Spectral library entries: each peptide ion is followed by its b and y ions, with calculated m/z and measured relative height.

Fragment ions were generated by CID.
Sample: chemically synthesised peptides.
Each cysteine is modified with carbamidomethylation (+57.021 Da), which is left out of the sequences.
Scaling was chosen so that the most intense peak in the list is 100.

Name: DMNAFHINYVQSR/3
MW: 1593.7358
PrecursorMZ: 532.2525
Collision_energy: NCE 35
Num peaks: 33
175.119 1 y1
195.608 1 y3++
245.143 1 y4++
247.075 7 b2
262.151 1 y2
326.674 1 y5++
358.645 1 b6++
361.118 3 b3
383.696 1 y6++
390.210 9 y3
415.187 1 b7++
432.155 5 b4
440.238 1 y7++
472.208 1 b8++
489.278 4 y4
508.767 5 y8++
553.740 4 b9++
579.223 1 b5
582.301 23 y9++
603.274 2 b10++
617.820 17 y10++
652.341 2 y5
667.303 4 b11++
674.841 100 y11++
716.282 1 b6
740.362 1 y12++
766.384 1 y6
829.366 1 b7
879.468 1 y7
943.409 1 b8
1016.527 1 y8
1106.472 1 b9
1205.541 1 b10

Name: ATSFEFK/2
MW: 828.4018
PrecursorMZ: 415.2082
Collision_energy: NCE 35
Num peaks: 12
147.113 2 y1
173.092 29 b2
260.124 4 b3
294.181 9 y2
329.166 2 y5++
379.690 2 y6++
423.224 2 y3
536.235 3 b5
570.292 8 y4
657.324 100 y5
683.304 2 b6
758.372 4 y6

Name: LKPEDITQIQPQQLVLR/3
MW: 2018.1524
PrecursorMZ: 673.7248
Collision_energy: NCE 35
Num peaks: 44
194.139 1 y3++
234.644 1 b4++
242.186 7 b2
288.203 6 y2
292.158 1 b5++
314.711 1 y5++
339.239 1 b3
378.740 1 y6++
387.271 4 y3
399.224 1 b7++
427.266 45 y7++
463.253 5 b8++
468.282 1 b4
491.296 6 y8++
500.355 4 y4
519.795 8 b9++
547.838 4 y9++
583.824 21 b10++
611.867 4 y10++
628.414 9 y5
632.351 10 b11++
662.391 6 y11++
696.380 7 b12++
696.393 7 b6
718.933 1 y12++
756.473 3 y6
776.446 1 y13++
797.440 9 b7
816.951 3 b14++
853.525 100 y7
866.486 8 b15++
889.494 30 y15++
923.028 4 b16++
925.499 26 b8
953.541 1 y16++
981.584 13 y8
1038.583 17 b9
1094.668 3 y9
1166.642 15 b10
1222.727 1 y10
1263.694 1 b11
1323.774 1 y11
1391.753 1 b12
1436.858 1 y12

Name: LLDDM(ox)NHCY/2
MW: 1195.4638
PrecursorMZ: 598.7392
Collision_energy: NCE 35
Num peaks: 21
182.081 1 y1
227.175 19 b2
297.110 1 y4++
342.112 10 y2
342.202 10 b3
428.142 2 y6++
428.187 2 b7++
457.229 6 b4
479.171 4 y3
485.655 9 y7++
508.202 15 b8++
542.197 16 y8++
593.214 1 y4
604.265 1 b5
718.308 1 b6
740.249 11 y5
855.276 20 y6
855.367 20 b7
970.303 100 y7
1015.397 1 b8
1083.387 4 y8

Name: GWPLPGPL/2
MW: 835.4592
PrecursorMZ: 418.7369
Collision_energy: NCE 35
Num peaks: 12
132.102 1 y1
229.155 3 y2
244.108 12 b2
286.176 4 y3
341.161 100 b3
383.229 49 y4
454.245 19 b4
496.313 1 y5
551.298 2 b5
593.366 17 y6
608.319 4 b6
705.372 1 b7

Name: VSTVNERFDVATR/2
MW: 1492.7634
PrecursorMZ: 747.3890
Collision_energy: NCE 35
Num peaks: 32
276.167 2 y2
288.155 1 b3
347.204 4 y3
354.687 1 y6++
387.224 1 b4
432.738 11 y7++
446.272 71 y4
467.243 1 b8++
497.259 2 y8++
501.267 1 b5
524.757 1 b9++
554.281 1 y9++
561.299 5 y5
574.291 1 b10++
603.815 3 y10++
630.309 1 b6
654.339 2 y11++
660.333 1 b12++
697.855 2 y12++
708.367 11 y6
786.410 5 b7
864.469 4 y7
933.479 3 b8
993.511 1 y8
1048.506 100 b9
1107.554 1 y9
1147.574 7 b10
1206.623 1 y10
1218.611 7 b11
1307.670 1 y11
1319.659 7 b12
1394.702 1 y12

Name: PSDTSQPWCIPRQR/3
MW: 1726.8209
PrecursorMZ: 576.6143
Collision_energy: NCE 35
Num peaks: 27
175.119 1 y1
185.092 3 b2
230.143 1 y3++
278.669 1 y4++
300.119 6 b3
303.178 1 y2
335.211 1 y5++
401.167 5 b4
415.227 2 y6++
459.279 1 y3
488.199 3 b5
508.266 1 y7++
556.331 2 y4
556.793 56 y8++
616.257 6 b6
620.822 16 y9++
664.338 35 y10++
669.415 1 y5
714.862 42 y11++
772.375 91 y12++
777.362 1 b13++
815.891 100 y13++
829.446 1 y6
899.389 1 b8
1059.420 1 b9
1112.578 1 y8
1172.504 1 b10

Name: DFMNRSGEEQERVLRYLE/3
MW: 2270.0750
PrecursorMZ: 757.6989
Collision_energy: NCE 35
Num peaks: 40
261.145 3 y2
263.103 7 b2
347.200 1 y5++
376.163 1 b6++
394.143 2 b3
424.208 1 y3
469.195 1 b8++
474.785 44 y7++
508.186 4 b4
539.306 7 y8++
580.309 11 y4
597.746 3 b10++
603.336 45 y9++
662.267 12 b11++
664.287 15 b5
667.857 100 y10++
693.393 20 y5
732.378 12 y11++
740.318 23 b12++
760.889 5 y12++
789.852 8 b13++
792.461 25 y6
804.405 69 y13++
808.341 6 b7
846.394 13 b14++
882.455 2 y14++
924.445 6 b15++
937.383 45 b8
939.477 16 y15++
948.562 2 y7
1005.976 5 b16++
1062.518 6 b17++
1066.426 26 b9
1077.605 1 y8
1078.531 2 y17++
1194.484 4 b10
1205.664 1 y9
1323.527 10 b11
1334.706 1 y10
1463.749 1 y11

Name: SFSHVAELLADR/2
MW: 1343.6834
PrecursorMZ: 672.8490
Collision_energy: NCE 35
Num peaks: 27
235.108 5 b2
290.146 3 y2
315.156 2 b6++
322.140 2 b3
361.183 8 y3
394.219 2 y7++
436.219 11 b8++
459.199 20 b4
474.267 12 y4
512.283 36 y9++
528.280 7 b10++
555.799 45 y10++
558.267 57 b5
587.351 35 y5
629.304 33 b6
629.333 33 y11++
716.394 25 y6
758.347 11 b7
787.431 100 y7
871.431 11 b8
886.499 44 y8
984.515 12 b9
1023.558 7 y9
1055.552 4 b10
1110.590 7 y10
1170.579 11 b11
1257.659 1 y11

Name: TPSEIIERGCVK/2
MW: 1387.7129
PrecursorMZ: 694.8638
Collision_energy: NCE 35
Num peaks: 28
199.108 3 b2
246.181 6 y2
286.140 4 b3
374.692 2 y6++
406.212 5 y3
415.182 20 b4
431.234 3 y7++
463.233 19 y4
487.776 9 y8++
492.261 7 b9++
528.266 22 b5
572.277 17 b10++
595.814 90 y10++
619.334 59 y5
621.811 46 b11++
641.350 26 b6
644.340 100 y11++
748.377 40 y6
770.393 13 b7
861.461 75 y7
926.494 18 b8
974.545 47 y8
983.516 8 b9
1103.588 19 y9
1143.546 23 b10
1190.620 24 y10
1242.615 51 b11
1287.673 1 y11

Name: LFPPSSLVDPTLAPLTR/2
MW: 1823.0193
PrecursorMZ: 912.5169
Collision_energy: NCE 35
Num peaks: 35
261.160 1 b2
276.167 1 y2
358.213 1 b3
455.265 1 b4
486.303 2 y4
492.280 1 y9++
542.297 1 b5
557.341 1 y5
598.356 1 y11++
629.329 1 b6
641.872 1 y12++
670.425 1 y6
685.388 1 y13++
733.914 1 y14++
742.413 1 b7
771.472 1 y7
782.441 100 y15++
841.482 2 b8
855.975 1 y16++
868.525 5 y8
956.509 2 b9
983.552 3 y9
1053.562 1 b10
1082.620 2 y10
1154.609 1 b11
1195.704 1 y11
1267.693 1 b12
1282.737 1 y12
1338.730 2 b13
1369.769 1 y13
1435.783 1 b14
1466.821 1 y14
1548.867 1 b15
1563.874 1 y15
1649.915 1 b16

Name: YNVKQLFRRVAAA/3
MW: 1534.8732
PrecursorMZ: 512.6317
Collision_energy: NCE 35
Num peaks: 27
161.092 1 y2
232.129 1 y3
244.153 1 y5++
253.142 1 b4++
278.114 24 b2
317.171 1 b5++
322.204 1 y6++
331.198 1 y4
377.182 3 b3
395.738 3 y7++
487.299 2 y5
505.277 1 b4
516.309 4 y9++
525.298 1 b8++
603.349 1 b9++
629.891 100 y11++
633.336 1 b5
643.400 6 y6
652.883 1 b10++
686.912 38 y12++
723.920 2 b12++
746.420 1 b6
790.468 1 y7
893.488 1 b7
903.552 1 y8
1031.611 1 y9
1205.690 1 b9

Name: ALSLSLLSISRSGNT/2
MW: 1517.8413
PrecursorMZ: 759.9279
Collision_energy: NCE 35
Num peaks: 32
234.108 1 y2
272.160 1 b3
291.130 1 y3
378.162 20 y4
385.245 1 b4
411.209 1 y8++
472.277 3 b5
524.293 1 y10++
534.263 45 y5
571.351 1 b11++
585.361 9 b6
621.295 53 y6
624.351 1 y12++
643.377 6 b13++
667.867 2 y13++
698.445 17 b7
700.399 66 b14++
724.409 1 y14++
734.379 17 y7
785.477 9 b8
821.411 38 y8
898.561 8 b9
934.495 18 y9
985.593 25 b10
1047.579 4 y10
1134.611 5 y11
1141.694 100 b11
1228.726 25 b12
1247.695 1 y12
1285.747 17 b13
1334.727 1 y13
1399.790 1 b14